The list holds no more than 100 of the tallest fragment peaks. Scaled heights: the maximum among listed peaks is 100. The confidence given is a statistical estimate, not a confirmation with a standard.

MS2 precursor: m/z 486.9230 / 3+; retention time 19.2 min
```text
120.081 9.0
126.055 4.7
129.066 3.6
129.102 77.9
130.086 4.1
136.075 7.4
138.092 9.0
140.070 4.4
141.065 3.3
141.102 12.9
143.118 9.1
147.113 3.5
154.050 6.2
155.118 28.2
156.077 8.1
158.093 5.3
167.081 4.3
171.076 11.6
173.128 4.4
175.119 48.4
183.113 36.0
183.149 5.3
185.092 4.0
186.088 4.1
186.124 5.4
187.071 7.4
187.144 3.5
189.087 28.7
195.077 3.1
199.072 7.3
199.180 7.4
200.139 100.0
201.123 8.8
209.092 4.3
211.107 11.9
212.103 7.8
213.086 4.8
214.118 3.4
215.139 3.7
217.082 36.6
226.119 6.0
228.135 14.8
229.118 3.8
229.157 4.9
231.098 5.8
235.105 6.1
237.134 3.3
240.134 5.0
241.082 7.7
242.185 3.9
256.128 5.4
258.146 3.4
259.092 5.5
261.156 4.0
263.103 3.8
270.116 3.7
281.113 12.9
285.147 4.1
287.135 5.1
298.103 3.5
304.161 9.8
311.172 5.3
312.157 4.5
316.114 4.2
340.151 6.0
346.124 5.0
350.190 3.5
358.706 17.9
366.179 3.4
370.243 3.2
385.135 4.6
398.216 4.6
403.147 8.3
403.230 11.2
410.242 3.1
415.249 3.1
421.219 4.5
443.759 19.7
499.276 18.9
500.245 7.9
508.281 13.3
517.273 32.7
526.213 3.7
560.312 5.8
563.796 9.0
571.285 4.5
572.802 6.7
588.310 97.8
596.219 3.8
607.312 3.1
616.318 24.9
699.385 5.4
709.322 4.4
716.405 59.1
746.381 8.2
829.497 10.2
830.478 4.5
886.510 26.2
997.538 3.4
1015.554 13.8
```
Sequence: NLSEEGLKANVER - 0.99
Calculated mass: 1457.7474 Da; Precursor mass error: -0.2 ppm; Stretches of unproven order: N1-L2
Fragment annotation:
200.139,a2
588.310,y5
716.405,y6
175.119,y1
217.082,internal SE
183.113,internal LS-H2O
517.273,y4
189.087,internal SE-CO
886.510,y8
616.318,y11^2
443.759,y8^2
499.276,y9-H2O^2
358.706,y6^2
228.135,b2
1015.554,y9
508.281,y9^2
211.107,b2-NH3
403.230,y3
829.497,y7
304.161,y2
563.796,y10-H2O^2
201.123,internal LS
403.147,internal SEEG
500.245,y4-NH3
241.082,internal EE-H2O
187.071,internal EG
199.072,internal SE-H2O
572.802,y10^2
231.098,internal EE-CO
259.092,internal EE
699.385,y6-NH3
186.124,internal NV-CO
158.093,y1-NH3
287.135,y2-NH3
346.124,internal SEE
571.285,y5-NH3
173.128,internal LS-CO
316.114,internal EEG
186.088,internal AN
242.185,internal LK
229.118,internal VE
350.190,y6-NH3^2
298.103,internal EEG-H2O
997.538,y9-H2O
214.118,internal NV
370.243,internal GLKA
607.312,y11-H2O^2
415.249,y7^2

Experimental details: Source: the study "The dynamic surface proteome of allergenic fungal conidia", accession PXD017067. Sample conditions: organism: Alternaria alternata; material: resting conidia. Digested with trypsin. The experiment used Q Exactive as its mass spectrometer.